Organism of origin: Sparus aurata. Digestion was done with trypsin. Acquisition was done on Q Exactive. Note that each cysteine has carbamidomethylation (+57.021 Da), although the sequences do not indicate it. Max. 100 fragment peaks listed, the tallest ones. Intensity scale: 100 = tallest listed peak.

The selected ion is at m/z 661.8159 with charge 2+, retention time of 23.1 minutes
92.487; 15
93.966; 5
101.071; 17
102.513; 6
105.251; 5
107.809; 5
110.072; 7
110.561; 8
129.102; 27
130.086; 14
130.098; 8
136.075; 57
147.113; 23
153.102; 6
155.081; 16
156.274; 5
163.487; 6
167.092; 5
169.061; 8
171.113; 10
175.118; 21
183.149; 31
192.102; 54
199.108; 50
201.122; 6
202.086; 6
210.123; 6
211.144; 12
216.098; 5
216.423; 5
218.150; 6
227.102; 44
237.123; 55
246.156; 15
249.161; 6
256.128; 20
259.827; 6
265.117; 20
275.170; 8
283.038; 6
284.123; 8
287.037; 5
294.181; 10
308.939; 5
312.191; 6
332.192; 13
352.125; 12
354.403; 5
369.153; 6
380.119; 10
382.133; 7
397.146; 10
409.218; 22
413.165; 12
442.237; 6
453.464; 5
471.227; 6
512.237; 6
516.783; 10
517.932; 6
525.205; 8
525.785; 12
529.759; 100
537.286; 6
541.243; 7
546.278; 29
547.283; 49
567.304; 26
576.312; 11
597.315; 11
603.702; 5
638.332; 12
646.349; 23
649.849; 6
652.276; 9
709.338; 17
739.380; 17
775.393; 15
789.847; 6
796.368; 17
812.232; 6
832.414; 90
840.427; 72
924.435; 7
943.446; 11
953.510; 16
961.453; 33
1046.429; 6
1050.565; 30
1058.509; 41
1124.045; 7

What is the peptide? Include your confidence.
1. YTPEGEVSQGGAK (confident)

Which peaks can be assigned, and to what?
- 147.113: y1
- 218.150: y2
- 275.170: y3
- 332.192: y4
- 547.283: y6
- 646.349: y7
- 775.393: y8
- 832.414: y9
- 961.453: y10
- 1058.509: y11
- 529.759: y11^2
- 265.117: b2
- 129.102: y1-H2O
- 130.086: y1-NH3
- 201.122: y2-NH3
- 943.446: y10-H2O
- 237.123: a2
- 284.123: int. PEG
- 413.165: int. PEGE
- 512.237: int. PEGEV
- 101.071: Imm-Q
- 136.075: Imm-Y

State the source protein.
Calcium-transporting ATPase (atp2a1l, A0A671YMD2), residues 389 to 401.